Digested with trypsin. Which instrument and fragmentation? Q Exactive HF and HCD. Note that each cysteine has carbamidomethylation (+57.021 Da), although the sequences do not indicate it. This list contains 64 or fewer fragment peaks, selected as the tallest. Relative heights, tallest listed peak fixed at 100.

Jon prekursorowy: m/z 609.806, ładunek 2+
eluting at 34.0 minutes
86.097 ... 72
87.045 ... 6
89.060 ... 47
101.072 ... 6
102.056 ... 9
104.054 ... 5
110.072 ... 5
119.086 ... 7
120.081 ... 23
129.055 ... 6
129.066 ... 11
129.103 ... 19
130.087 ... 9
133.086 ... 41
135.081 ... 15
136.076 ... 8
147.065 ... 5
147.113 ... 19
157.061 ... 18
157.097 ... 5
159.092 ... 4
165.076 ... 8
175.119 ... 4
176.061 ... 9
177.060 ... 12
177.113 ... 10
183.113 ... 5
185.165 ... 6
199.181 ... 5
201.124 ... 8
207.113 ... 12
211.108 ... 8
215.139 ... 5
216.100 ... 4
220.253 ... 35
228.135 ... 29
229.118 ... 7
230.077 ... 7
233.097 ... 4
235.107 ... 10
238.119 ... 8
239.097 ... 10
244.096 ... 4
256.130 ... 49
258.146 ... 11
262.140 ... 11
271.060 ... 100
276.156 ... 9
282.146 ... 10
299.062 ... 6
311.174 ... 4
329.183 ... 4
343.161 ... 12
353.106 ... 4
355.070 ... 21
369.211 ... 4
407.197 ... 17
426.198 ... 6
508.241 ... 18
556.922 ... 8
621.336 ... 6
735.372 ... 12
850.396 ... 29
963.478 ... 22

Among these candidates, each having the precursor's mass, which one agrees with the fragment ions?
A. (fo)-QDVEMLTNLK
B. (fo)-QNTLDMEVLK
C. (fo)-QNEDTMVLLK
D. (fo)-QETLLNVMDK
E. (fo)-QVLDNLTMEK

(fo)-QVLDNLTMEK, labeled E. How many b and y ions does each candidate match? 2 for A, 2 for B, 2 for C, 3 for D and 11 for E.

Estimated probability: 0.90
Fragment annotation: {"147.113": "y1", "276.156": "y2", "407.197": "y3", "508.241": "y4", "621.336": "y5", "735.372": "y6", "850.396": "y7", "963.478": "y8", "157.061": "b1", "256.130": "b2", "369.211": "b3", "129.103": "y1-H2O", "130.087": "y1-NH3", "258.146": "y2-H2O", "238.119": "b2-H2O", "129.066": "a1", "228.135": "a2", "311.174": "int(NLT-H2O)", "329.183": "int(NLT)", "343.161": "int(LDN)", "86.097": "immonium L/I", "101.072": "immonium Q", "102.056": "immonium E", "104.054": "immonium M"}